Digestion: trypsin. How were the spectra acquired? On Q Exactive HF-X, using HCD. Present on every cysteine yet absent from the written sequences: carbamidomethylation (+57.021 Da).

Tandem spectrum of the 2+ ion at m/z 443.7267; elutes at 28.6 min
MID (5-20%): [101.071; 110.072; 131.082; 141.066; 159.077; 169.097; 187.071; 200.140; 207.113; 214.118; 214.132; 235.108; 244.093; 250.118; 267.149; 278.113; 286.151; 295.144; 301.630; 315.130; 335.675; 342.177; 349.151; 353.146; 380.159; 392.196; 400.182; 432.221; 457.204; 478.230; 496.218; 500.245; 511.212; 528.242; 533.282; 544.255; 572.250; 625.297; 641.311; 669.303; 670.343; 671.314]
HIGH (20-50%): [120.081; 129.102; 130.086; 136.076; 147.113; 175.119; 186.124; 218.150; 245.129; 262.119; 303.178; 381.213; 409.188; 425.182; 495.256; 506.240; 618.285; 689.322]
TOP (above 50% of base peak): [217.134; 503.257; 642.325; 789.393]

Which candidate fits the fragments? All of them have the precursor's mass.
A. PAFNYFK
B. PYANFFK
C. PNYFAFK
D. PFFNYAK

Select D (PFFNYAK). Tally of matched b and y ions: 4 for A, 2 for B, 2 for C and 10 for D.

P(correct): 99%
Fragment ions: 120.081 immonium F, 129.102 y1-H2O, 130.086 y1-NH3, 136.076 immonium Y, 147.113 y1, 200.140 y2-H2O, 207.113 YA-CO internal, 217.134 a2, 218.150 y2, 235.108 YA internal, 245.129 b2, 250.118 NY-CO internal, 262.119 FN internal, 267.149 FF-CO internal, 278.113 NY internal, 295.144 FF internal, 349.151 NYA internal, 381.213 y3, 392.196 b3, 409.188 FFN internal, 425.182 FNY internal, 478.230 y4-NH3, 495.256 y4, 496.218 FNYA internal, 506.240 b4, 572.250 FFNY internal, 625.297 y5-NH3, 641.311 a5, 642.325 y5, 669.303 b5, 789.393 y6